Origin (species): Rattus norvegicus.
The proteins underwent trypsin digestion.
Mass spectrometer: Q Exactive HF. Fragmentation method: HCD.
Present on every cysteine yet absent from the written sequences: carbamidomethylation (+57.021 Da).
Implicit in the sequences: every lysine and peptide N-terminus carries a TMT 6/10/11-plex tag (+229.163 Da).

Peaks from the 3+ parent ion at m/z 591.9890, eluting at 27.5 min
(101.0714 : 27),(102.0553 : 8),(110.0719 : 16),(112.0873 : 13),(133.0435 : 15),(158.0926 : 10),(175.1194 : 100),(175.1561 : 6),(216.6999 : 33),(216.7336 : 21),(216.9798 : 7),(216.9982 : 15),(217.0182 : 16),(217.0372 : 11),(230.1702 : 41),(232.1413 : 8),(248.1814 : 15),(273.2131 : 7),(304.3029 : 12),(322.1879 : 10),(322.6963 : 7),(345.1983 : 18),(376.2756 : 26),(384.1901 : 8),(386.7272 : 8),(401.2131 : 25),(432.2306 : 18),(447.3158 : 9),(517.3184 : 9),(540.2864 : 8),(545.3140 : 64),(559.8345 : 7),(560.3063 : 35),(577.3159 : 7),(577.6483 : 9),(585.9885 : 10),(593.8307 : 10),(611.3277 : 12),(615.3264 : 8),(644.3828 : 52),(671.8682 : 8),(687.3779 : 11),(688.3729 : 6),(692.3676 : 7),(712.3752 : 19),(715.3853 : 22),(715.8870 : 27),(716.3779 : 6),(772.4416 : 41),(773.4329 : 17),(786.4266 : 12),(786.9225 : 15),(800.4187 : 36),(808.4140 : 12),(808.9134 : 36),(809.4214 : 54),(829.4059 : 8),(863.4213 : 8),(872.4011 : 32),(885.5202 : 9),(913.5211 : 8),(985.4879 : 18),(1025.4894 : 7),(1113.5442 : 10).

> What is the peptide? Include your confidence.
DSIVQLCTARPER - 99%

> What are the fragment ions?
Imm-Q (101.0714), Imm-E (102.0553), Imm-R-NH3 (112.0873), Imm-C(cam) (133.0435), y1-NH3 (158.0926), y1 (175.1194), tag ion (230.1702), b1 (345.1983), y3-NH3 (384.1901), y3 (401.2131), b2 (432.2306), a3 (517.3184), y4-NH3 (540.2864), b3 (545.3140), p-H2O+++ (585.9885), y5-NH3 (611.3277), y10++ (615.3264), b4 (644.3828), y11++ (671.8682), b10++ (687.3779), y6-NH3 (712.3752), y12++ (715.3853), y12++ 13C (715.8870), b5 (772.4416), b12++ (800.4187), y7-NH3 (872.4011), b6 (885.5202), y8-NH3 (985.4879), y9-NH3 (1113.5442)

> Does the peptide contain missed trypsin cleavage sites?
Zero missed sites.

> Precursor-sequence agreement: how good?
The m/z calculates to 591.9875, so the error is +2.6 ppm.